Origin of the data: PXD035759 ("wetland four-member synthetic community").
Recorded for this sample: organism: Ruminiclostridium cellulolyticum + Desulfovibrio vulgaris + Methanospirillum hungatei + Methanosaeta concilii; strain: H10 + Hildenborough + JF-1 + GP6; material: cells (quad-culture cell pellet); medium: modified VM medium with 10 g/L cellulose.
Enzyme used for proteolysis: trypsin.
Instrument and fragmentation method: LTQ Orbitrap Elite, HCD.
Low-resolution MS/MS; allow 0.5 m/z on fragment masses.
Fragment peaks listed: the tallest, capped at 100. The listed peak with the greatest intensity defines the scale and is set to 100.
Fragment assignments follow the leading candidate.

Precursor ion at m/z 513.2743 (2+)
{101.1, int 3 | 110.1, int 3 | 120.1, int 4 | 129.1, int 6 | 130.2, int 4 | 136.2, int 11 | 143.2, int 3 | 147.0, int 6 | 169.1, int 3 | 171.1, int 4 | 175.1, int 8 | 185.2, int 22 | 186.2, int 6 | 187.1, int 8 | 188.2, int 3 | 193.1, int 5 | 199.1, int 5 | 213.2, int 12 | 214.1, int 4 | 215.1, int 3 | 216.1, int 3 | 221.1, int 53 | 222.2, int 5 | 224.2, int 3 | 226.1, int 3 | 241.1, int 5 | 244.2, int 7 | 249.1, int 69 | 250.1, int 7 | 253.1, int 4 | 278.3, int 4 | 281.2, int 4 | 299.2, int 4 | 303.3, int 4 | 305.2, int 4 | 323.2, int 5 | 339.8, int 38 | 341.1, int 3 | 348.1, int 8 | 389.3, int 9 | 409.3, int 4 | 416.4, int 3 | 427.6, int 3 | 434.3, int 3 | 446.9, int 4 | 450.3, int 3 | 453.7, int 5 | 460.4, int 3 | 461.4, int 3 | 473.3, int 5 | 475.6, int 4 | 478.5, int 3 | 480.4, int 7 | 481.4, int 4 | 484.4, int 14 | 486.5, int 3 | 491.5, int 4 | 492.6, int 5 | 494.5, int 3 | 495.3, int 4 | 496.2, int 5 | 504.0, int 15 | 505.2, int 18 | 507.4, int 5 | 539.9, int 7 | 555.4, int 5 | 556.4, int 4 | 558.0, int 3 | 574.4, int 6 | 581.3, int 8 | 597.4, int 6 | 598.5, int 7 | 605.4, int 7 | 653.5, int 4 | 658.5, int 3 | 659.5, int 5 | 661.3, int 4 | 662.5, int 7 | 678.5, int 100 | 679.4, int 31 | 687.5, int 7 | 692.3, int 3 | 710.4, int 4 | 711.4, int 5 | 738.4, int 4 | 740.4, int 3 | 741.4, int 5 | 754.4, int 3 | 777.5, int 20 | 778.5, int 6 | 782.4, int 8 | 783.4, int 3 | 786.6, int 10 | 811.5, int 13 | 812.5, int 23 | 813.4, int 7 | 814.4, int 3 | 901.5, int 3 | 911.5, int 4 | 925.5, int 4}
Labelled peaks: y1 at 175.1, y3 at 409.3, y4 at 480.4, y5 at 581.3, y6 at 678.5, y6++ at 339.8, y7 at 777.5, y7++ at 389.3, b2 at 249.1, b3 at 348.1, y6-NH3 at 661.3, a2 at 221.1, imm. F at 120.1, imm. Y at 136.2, y6 M+1 at 679.4, y7 M+1 at 778.5
Ranked matches: {"TFVPTAAYR": 0.98}
Theoretical neutral mass: 1024.5342 Da; Bond coverage: 6 of 8; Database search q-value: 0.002; Protein: Cadherin-like beta-sandwich-like domain-containing protein (Ccel_2490, B8I653); Position in protein: 108-116; Residues whose order the peaks leave open: T1-F2, A7-Y8